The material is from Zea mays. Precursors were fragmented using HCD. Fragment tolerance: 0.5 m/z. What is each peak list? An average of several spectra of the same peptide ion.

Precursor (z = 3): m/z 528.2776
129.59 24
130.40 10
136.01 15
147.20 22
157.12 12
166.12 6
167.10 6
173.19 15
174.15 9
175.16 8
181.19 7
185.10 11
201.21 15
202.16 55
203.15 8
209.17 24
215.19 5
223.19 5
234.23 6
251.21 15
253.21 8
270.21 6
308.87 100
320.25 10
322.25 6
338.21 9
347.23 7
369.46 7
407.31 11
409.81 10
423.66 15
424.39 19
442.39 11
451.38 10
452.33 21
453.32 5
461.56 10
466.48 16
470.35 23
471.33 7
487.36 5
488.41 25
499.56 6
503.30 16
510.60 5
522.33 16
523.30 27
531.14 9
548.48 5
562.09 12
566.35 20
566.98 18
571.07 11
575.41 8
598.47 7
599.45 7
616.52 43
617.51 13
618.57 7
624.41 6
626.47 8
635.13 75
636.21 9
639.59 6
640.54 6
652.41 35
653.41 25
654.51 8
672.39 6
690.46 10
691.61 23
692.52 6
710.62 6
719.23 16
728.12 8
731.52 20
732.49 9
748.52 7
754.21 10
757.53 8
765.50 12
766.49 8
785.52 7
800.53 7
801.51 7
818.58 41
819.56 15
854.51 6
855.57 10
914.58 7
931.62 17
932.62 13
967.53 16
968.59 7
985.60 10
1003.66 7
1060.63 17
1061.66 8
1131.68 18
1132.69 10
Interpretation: SNLHAEISDLRAEK (very high, 99%)
Elemental formula: C66H111N21O24; Matched intensity: 53%
Peaks accounted for:
308.87 y(5)^2
635.13 y(11)^2
202.16 b(2)
616.52 y(5)
818.58 y(7)
652.41 b(6)
523.30 b(5)
691.61 y(12)^2
147.20 y(1)
452.33 b(4)
566.35 y(10)^2
731.52 y(6)
1131.68 y(10)
1060.63 y(9)
931.62 y(8)
719.23 b(13)^2
466.48 y(8)^2
967.53 b(9)
503.30 y(4)
819.56 y(7)+i
617.51 y(5)+i
765.50 b(7)
409.81 y(7)^2
1132.69 y(10)+i
732.49 y(6)+i
531.14 y(9)^2
1061.66 y(9)+i
599.45 y(5)-NH3
598.47 y(5)-H2O
801.51 y(7)-NH3
968.59 b(9)+i
914.58 y(8)-NH3
800.53 y(7)-H2O
347.23 y(3)
624.41 a(6)
453.32 b(4)+i